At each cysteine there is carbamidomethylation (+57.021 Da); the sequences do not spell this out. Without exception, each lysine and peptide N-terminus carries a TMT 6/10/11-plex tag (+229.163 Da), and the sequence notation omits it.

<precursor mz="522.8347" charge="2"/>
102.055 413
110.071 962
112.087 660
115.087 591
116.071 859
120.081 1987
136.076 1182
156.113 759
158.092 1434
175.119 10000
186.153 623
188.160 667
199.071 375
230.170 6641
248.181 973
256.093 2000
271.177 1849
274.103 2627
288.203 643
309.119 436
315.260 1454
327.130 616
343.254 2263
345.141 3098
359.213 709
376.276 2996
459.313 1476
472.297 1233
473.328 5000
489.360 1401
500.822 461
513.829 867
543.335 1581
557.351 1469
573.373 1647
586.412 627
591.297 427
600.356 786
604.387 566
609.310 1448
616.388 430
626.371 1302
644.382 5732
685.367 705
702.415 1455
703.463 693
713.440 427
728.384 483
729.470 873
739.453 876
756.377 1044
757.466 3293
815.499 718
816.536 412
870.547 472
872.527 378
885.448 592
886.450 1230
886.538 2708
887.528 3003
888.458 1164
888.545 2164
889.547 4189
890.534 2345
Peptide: LEATLIR - probable
Explained intensity: 44%
Bonds covered: 6 of 6
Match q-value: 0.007
Taxon: Rattus norvegicus
Residues whose order the peaks leave open: none
Assignments:
175.119 → y1
288.203 → y2
573.373 → y5
702.415 → y6
343.254 → b1
472.297 → b2
543.335 → b3
644.382 → b4
757.466 → b5
870.547 → b6
158.092 → y1-NH3
271.177 → y2-NH3
626.371 → b4-H2O
739.453 → b5-H2O
315.260 → a1
616.388 → a4
729.470 → a5
513.829 → precursor-H2O²⁺
102.055 → immonium E
112.087 → immonium R-NH3
230.170 → whole tag

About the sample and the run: The sample analysed here came from Rattus norvegicus. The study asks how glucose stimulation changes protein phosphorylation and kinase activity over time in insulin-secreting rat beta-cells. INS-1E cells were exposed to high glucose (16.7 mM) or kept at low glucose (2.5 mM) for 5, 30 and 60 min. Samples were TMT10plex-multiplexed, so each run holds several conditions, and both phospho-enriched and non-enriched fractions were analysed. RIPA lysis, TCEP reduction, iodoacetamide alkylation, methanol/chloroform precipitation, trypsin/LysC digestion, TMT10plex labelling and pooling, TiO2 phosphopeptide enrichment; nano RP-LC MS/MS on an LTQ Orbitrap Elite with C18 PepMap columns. Sample conditions: strain: INS-1E; material: cell lysate; medium: Krebs-Ringer bicarbonate HEPES buffer; multiplexed conditions: high glucose 16.7 mM and low glucose 2.5 mM at 5, 30 and 60 min. Digest: trypsin. The instrument used was LTQ Orbitrap Elite.